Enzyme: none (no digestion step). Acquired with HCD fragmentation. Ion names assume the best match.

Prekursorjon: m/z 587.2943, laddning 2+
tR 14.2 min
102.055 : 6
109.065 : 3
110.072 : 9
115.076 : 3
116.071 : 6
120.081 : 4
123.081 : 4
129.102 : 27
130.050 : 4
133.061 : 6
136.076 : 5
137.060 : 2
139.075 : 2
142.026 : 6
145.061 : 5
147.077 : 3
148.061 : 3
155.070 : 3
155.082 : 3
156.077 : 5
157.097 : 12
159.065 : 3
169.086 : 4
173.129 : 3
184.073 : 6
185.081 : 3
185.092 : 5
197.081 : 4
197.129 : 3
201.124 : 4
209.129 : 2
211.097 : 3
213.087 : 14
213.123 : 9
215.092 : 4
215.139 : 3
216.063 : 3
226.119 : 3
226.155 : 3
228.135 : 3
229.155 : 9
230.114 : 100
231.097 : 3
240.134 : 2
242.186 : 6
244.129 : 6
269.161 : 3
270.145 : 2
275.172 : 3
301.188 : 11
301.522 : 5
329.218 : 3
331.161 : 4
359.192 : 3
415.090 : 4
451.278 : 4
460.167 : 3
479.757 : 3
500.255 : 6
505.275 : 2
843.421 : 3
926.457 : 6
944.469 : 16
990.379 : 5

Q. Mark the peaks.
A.
102.055	immonium E
129.102	a2
133.061	y1
145.061	GS internal
157.097	b2
173.129	SL-CO internal
201.124	SL internal
213.087	y2-NH3
226.119	b3-H2O
230.114	y2
242.186	LK internal
244.129	b3
329.218	SLK internal
331.161	y3
460.167	NEDT internal
843.421	b8
926.457	b9-H2O
944.469	b9

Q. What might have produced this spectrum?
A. VGSLKNEDTPN (very strong, 99%)

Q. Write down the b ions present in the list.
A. b2, b3, b8 and b9.